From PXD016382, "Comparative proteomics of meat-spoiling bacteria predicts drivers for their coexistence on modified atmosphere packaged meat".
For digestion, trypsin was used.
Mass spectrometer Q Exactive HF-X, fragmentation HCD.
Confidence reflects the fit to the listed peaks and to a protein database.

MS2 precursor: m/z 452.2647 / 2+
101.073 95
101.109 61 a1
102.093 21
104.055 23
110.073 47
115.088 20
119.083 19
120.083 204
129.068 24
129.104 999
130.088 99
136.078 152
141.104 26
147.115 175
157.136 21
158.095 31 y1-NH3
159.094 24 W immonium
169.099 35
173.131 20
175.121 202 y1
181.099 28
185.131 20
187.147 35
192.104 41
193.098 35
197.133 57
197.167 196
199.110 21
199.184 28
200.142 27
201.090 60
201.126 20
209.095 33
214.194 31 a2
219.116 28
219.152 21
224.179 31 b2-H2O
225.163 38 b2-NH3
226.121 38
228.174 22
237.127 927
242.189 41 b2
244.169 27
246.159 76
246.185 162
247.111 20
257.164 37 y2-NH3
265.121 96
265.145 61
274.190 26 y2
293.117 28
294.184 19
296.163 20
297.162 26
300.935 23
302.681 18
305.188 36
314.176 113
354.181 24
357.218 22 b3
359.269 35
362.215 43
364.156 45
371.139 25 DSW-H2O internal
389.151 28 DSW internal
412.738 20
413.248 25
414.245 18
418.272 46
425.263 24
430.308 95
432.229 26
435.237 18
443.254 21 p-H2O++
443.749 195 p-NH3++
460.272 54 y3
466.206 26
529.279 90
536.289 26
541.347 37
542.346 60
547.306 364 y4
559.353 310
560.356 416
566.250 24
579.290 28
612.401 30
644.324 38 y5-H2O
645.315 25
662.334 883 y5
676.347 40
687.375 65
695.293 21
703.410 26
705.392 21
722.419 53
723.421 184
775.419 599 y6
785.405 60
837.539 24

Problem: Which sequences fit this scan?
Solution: KIDSWVR
How sure: high, 90%

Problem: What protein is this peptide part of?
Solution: 16S rRNA (cytosine(967)-C(5))-methyltransferase (rsmB, A0AAW9JV06, Carnobacterium maltaromaticum), residues 87 to 93.

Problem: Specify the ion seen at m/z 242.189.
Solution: m/z 242.189 is identified as b2, representing the first 2 residues (KI), charge 1+.

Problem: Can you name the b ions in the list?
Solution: b2 and b3.